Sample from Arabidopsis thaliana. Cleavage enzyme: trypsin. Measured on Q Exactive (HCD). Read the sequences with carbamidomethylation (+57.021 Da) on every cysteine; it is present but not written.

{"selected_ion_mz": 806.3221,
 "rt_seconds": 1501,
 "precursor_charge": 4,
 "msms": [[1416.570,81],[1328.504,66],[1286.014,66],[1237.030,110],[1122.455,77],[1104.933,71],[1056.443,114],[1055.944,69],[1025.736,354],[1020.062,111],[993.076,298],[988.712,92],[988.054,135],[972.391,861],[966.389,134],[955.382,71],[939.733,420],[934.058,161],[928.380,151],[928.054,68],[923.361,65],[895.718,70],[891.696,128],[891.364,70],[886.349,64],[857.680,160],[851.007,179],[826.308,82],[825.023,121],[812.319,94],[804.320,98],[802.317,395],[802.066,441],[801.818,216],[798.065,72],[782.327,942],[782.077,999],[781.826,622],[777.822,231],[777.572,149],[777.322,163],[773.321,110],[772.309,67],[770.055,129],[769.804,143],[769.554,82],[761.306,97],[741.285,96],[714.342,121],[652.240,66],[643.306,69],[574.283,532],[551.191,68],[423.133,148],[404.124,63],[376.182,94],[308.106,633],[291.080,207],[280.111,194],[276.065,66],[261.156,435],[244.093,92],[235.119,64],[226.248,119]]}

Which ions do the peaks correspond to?
m/z 235.119: int(PH)
m/z 244.093: int(DQ)
m/z 261.156: y2
m/z 276.065: int(CD)
m/z 280.111: a2
m/z 308.106: b2
m/z 376.182: y3
m/z 404.124: int(CDQ)
m/z 423.133: b3
m/z 551.191: b4
m/z 574.283: y5
m/z 643.306: y6-H3PO4
m/z 652.240: b5
m/z 714.342: y7-H3PO4
m/z 741.285: y6
m/z 761.306: b19^3
m/z 769.554: y26^4
m/z 769.804: y26^4 13C
m/z 770.055: y26^4 13C2
m/z 777.322: b13-H2O^2
m/z 777.822: b13-NH3^2
m/z 781.826: prec-H3PO4^4
m/z 782.077: prec-H3PO4^4 13C
m/z 782.327: prec-H3PO4^4 13C2
m/z 801.818: prec-H2O^4
m/z 802.066: prec-NH3^4
m/z 802.317: prec-NH3^4 13C
m/z 804.320: b20^3
m/z 812.319: y7
m/z 826.308: y14^2
m/z 857.680: y22^3
m/z 886.349: b7
m/z 891.364: y23^3
m/z 891.696: y23^3 13C
m/z 934.058: y24^3
m/z 972.391: y25^3
m/z 1025.736: y26^3
m/z 1055.944: y19-H3PO4^2
m/z 1056.443: y19-H3PO4^2 13C
m/z 1104.933: y19^2
m/z 1237.030: y22-H3PO4^2
m/z 1286.014: y22^2
m/z 1416.570: y13-H3PO4

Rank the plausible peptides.
FCDQTPHQGEENKHGEEEEEAS[+79.9663]PTDNK (confidence 0.99)